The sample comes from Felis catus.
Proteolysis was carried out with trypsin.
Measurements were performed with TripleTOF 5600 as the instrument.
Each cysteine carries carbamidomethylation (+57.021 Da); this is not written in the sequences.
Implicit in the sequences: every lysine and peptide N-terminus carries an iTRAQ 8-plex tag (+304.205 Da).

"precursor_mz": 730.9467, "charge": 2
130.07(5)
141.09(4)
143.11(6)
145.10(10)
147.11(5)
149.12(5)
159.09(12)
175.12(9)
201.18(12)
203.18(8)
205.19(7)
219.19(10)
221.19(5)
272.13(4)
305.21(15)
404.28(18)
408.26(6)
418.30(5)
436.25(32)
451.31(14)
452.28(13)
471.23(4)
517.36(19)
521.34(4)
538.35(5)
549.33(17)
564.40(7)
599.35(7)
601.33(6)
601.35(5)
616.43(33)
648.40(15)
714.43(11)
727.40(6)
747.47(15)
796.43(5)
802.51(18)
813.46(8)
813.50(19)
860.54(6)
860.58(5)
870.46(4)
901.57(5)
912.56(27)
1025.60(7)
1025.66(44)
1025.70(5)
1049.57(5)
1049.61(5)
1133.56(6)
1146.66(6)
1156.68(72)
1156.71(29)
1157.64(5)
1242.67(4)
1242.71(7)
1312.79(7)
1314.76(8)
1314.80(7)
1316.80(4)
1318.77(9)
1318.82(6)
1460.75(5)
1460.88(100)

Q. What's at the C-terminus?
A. Residue: arginine (R).

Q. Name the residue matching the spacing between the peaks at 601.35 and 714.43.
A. Spacing 113.08 -> leucine or isoleucine (L/I), residue mass 113.08.

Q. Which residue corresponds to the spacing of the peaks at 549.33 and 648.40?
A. The spacing comes out at 99.07. That corresponds to valine (V), residue mass 99.07.

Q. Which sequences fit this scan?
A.
* MLVVLLQANR	confident, 99%

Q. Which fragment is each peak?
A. 175.12 [y1+]; 272.13 [y2-NH3+]; 305.21 [tag ion]; 408.26 [a1+]; 436.25 [b1+]; 471.23 [y4-NH3+]; 521.34 [a2+]; 549.33 [b2+]; 601.35 [y5+]; 648.40 [b3+]; 714.43 [y6+]; 747.47 [b4+]; 813.50 [y7+]; 860.54 [b5+]; 912.56 [y8+]; 1025.66 [y9+]; 1460.88 [precursor+]

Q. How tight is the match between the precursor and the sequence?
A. The m/z should be 730.9499 in theory, so the error is -4.3 ppm.

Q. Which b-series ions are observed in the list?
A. b1, b2, b3, b4 and b5.

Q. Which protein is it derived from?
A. Annexin (ANXA5, A0ABI7XV86), residues 154 to 163.

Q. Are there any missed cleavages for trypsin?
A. Count: 0.